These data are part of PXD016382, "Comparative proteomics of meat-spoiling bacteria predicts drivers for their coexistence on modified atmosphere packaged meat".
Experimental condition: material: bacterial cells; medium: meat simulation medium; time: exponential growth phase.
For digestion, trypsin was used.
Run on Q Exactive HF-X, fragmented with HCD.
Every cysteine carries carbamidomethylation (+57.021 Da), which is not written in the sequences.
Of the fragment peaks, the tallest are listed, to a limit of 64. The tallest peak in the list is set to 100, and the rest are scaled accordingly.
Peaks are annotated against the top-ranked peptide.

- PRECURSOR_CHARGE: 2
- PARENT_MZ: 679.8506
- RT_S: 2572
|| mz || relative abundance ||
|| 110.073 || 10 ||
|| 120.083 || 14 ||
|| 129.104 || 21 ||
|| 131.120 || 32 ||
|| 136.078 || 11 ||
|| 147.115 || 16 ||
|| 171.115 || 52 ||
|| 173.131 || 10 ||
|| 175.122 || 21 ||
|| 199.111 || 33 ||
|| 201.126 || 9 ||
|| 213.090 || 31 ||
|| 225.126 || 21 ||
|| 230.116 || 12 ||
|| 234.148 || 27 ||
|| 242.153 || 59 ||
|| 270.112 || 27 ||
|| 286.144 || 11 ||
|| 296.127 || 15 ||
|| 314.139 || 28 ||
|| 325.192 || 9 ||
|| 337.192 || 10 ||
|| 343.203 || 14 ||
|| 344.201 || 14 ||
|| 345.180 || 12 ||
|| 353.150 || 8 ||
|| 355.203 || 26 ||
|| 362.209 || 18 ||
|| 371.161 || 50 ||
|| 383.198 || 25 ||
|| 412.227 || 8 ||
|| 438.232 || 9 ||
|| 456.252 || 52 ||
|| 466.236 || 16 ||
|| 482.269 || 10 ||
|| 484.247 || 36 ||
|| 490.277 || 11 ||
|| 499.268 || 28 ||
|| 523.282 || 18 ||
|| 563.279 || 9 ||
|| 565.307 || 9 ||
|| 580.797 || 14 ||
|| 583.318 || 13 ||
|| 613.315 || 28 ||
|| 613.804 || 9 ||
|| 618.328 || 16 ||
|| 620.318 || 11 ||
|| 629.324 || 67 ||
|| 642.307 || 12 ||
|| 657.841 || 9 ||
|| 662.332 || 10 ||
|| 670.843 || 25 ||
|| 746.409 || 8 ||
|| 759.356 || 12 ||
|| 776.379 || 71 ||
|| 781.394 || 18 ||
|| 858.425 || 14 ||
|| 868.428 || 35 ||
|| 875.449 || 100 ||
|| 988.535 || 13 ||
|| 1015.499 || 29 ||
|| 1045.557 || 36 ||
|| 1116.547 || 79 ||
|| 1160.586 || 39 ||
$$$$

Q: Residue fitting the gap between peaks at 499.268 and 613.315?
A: Between the peaks lies a gap of 114.047, matching asparagine (N), for which the residue mass is 114.043.

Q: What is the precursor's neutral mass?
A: 1357.687 Da, found by subtracting 1.00728 from the m/z and multiplying the difference by 2.

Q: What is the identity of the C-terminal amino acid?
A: Lysine, symbol K.

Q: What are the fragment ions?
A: y1 147.115, y2 234.148, y3 362.209, y4 499.268, y5 613.315, y6 776.379, y7 875.449, y7++ 438.232, y8 988.535, y9 1045.557, y9++ 523.282, y10 1160.586, y10++ 580.797, y11++ 629.324, b2 199.111, b3 314.139, b4 371.161, b5 484.247, b6 583.318, b10++ 563.279, y1-H2O 129.104, y3-H2O 344.201, y3-NH3 345.180, y6-NH3 759.356, y7-NH3 858.425, y11-H2O++ 620.318, b3-H2O 296.127, b4-H2O 353.150, b5-H2O 466.236, b6-H2O 565.307, a2 171.115, a3 286.144, a5 456.252, p-H2O++ 670.843, int(PD) 213.090, int(PDG) 270.112, int(PDGI) 383.198, int(PDGIV) 482.269, int(IVYN) 490.277, imm H 110.073, imm Y 136.078

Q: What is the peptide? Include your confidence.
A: TPDGIVYNHQSK
Match confidence: almost certain
Alternatives: n/a

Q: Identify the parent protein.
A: ATP synthase epsilon chain (atpC, A0AAW8R7V2, Carnobacterium divergens), residues 10 to 21.